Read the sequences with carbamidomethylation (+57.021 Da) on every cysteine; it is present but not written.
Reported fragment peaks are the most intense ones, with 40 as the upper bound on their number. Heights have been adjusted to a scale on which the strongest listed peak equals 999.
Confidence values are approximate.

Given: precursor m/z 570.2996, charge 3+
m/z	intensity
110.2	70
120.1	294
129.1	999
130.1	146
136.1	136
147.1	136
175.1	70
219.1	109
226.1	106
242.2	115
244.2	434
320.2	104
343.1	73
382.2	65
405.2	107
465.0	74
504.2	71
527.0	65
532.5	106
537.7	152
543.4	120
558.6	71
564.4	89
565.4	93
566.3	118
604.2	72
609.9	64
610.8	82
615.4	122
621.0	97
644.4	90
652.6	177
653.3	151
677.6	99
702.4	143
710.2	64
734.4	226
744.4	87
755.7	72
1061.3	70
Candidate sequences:
  IKYPDQHM[Oxidation]HTVVPK, probability 0.99
Mods: oxidation on M8
Calculated mass: 1707.8767 Da
Matched intensity: 52%
Cleavages seen: 7 of 13
Protein: Integrator complex subunit 4 (IntS4, Q9W3E1)
Measured neutral mass: 1707.877 Da
Peak annotations:
imm. H 110.2
y1-H2O 129.1
imm. Y 136.1
y1 147.1
y2-H2O 226.1
b2 242.2
y2 244.2
y3 343.1
b3 or y7-H2O++ 405.2
y5 543.4
parent-H2O+++ 564.4
y10++ 604.2
y11++ 652.6
y12++ 734.4

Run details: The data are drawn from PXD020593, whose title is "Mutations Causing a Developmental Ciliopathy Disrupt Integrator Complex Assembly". Species listed for the study: Drosophila melanogaster and Homo sapiens. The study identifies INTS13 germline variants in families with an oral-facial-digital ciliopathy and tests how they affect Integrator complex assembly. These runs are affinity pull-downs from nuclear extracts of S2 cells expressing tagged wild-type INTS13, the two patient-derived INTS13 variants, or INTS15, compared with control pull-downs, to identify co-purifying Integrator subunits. Digested with trypsin. Acquisition instrument: Orbitrap Fusion. Fragment m/z values are accurate only to about 0.5.